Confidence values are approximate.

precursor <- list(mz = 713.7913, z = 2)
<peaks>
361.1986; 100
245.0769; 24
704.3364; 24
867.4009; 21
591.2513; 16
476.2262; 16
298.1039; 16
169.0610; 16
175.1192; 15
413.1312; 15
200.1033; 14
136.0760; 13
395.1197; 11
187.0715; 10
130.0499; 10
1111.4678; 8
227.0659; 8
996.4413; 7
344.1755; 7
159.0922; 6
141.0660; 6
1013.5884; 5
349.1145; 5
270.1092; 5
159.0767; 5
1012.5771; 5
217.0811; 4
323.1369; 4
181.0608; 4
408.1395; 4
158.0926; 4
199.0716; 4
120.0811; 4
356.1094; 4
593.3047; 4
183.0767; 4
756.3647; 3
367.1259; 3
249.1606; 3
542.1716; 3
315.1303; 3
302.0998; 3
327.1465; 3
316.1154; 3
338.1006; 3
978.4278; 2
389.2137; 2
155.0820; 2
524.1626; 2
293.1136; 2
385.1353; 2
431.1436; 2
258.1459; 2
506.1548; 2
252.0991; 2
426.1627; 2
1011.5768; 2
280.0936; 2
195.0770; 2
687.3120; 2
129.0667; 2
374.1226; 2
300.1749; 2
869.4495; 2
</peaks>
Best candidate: EGEDEYLDDWR
Probability correct: 99%
Chemical formula: C61H83N15O25
Theoretical neutral mass: 1425.5685 Da
Mass error: -0.3 ppm
Share of listed intensity explained: 74%
Bond coverage: 9 of 10
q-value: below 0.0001
Measured neutral mass: 1425.568 Da
Stretches of unproven order: E1-G2
Marked peaks:
ion	m/z
y1	175.1192
y2	361.1986
y3	476.2262
y4	591.2513
y5	704.3364
y6	867.4009
y7	996.4413
y8	1111.4678
b2	187.0715
b3	316.1154
b4	431.1436
y1-NH3	158.0926
y2-NH3	344.1755
y5-NH3	687.3120
y7-H2O	978.4278
b2-H2O	169.0610
b3-H2O	298.1039
b4-H2O	413.1312
b5-H2O	542.1716
a2	159.0767
int(ED-CO)	217.0811
int(ED-H2O)	227.0659
int(ED)	245.0769
int(EY)	293.1136
int(GED)	302.0998
int(EDE-H2O)	356.1094
int(EDE)	374.1226
int(DEY)	408.1395
Y immonium	136.0760
W immonium	159.0922

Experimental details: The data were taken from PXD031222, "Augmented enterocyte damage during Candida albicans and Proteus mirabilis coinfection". Organisms in this study: Candida albicans and Proteus mirabilis HI4320. Recorded for this sample: strain: HI4320; medium: KBM cell culture medium; treatment: none (unconditioned medium); time: 5 h. The digest was prepared with trypsin. Note that the instrument was Q Exactive HF.